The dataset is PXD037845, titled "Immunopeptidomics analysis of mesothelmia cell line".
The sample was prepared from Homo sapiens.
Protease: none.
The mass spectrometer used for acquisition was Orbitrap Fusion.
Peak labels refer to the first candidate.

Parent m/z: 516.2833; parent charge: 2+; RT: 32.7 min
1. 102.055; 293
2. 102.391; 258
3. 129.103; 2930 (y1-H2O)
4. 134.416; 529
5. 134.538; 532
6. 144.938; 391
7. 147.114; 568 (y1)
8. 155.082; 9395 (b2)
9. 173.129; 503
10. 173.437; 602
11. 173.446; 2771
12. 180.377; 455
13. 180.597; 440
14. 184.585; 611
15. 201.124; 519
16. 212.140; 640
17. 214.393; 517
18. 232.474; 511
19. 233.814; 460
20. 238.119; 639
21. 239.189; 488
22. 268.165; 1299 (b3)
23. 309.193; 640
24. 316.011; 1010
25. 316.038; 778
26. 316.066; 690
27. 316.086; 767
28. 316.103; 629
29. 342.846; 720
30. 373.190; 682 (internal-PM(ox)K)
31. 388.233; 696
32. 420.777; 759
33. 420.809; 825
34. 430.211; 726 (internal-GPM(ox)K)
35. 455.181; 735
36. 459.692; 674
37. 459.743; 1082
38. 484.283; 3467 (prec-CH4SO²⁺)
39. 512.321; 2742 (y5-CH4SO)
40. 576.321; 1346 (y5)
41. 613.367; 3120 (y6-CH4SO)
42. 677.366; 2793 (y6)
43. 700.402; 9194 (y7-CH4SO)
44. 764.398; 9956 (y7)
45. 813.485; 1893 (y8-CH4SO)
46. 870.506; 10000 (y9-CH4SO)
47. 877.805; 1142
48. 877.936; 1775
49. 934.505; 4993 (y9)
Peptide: PGISTGPM(ox)KK (0.99)
Modifications: oxidation on M8
Molecular formula: C44H78N12O14S
Mass error: +3.8 ppm
Matched intensity: 73%
Bond coverage: 6 of 9
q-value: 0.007
Taxon: Homo sapiens
Measured neutral mass: 1030.552 Da